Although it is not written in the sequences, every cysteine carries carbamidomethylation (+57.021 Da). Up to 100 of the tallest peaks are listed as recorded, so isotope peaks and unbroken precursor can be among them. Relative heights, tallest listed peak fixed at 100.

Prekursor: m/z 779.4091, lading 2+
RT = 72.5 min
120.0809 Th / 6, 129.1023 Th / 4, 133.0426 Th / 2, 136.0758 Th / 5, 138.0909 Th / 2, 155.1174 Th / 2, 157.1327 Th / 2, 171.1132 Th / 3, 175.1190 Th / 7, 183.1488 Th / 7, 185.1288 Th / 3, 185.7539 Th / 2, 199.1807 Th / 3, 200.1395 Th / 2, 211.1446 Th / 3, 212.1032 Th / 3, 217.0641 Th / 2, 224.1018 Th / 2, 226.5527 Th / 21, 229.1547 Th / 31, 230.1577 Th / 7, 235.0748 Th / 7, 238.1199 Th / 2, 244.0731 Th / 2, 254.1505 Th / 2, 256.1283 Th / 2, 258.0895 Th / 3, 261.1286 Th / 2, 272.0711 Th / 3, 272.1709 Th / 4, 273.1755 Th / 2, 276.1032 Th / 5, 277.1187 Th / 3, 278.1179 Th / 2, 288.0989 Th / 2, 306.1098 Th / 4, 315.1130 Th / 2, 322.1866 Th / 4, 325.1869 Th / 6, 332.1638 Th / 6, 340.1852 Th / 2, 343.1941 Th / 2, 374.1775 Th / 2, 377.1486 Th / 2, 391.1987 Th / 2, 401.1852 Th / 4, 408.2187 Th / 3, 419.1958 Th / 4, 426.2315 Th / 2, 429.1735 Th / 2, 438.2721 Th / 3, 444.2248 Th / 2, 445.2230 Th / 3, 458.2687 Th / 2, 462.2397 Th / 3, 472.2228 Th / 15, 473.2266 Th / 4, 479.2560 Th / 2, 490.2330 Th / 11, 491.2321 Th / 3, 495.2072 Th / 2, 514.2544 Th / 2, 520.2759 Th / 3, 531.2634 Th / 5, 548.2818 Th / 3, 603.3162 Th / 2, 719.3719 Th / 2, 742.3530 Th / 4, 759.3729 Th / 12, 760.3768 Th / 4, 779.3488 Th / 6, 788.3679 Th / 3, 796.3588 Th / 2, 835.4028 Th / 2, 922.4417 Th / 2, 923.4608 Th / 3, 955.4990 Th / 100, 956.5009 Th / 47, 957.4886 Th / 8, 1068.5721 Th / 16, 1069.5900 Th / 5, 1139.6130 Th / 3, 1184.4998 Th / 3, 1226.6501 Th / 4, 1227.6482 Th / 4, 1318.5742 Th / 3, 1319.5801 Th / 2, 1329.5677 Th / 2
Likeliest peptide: ALM(ox)SAIPVPNPEFR (0.99)
Elemental formula: C70H112N18O20S | Error: +1.0 ppm | Share of listed intensity explained: 61% | Bond coverage: 9 of 13 | Protein match: Peptide ABC transporter ATP-binding protein (CBS1_10015, A0ABX5QU85) | Location: 324-337 | Organism: Fervidobacterium changbaicum | Residues whose order the peaks leave open: A1-L2, P7-V8, P9-N10, P11-E12
Assignments:
175.1190 → y_1 +R
322.1866 → y_2 +F
548.2818 → y_4 +PE
759.3729 → y_6 +PN
955.4990 → y_8 +PV
1068.5721 → y_9 +I
1139.6130 → y_10 +A
1226.6501 → y_11 +S
185.1288 → b_2 +AL
332.1638 → b_3 +M(ox)
419.1958 → b_4 +S
490.2330 → b_5 +A
603.3162 → b_6 +I
742.3530 → y_6-NH3
401.1852 → b_4-H2O
426.2315 → b_5-CH4SO
472.2228 → b_5-H2O
157.1327 → a_2
391.1987 → a_4
462.2397 → a_5
183.1488 → internal IP-CO
211.1446 → internal IP
212.1032 → internal PN
217.0641 → internal M(ox)S-H2O
235.0748 → internal M(ox)S
261.1286 → internal LM(ox)
277.1187 → internal EF
288.0989 → internal M(ox)SA-H2O
306.1098 → internal M(ox)SA
120.0809 → imm(F)
473.2266 → b_5-H2O isotope
491.2321 → b_5 isotope
760.3768 → y_6 isotope
956.5009 → y_8 isotope
1227.6482 → y_11 isotope

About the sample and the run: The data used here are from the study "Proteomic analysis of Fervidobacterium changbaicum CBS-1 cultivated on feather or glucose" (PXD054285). The sample derives from Fervidobacterium changbaicum. Sample conditions: strain: CBS-1; genome: CP026721. Digestion protease: trypsin. Instrument | Orbitrap Exploris 480.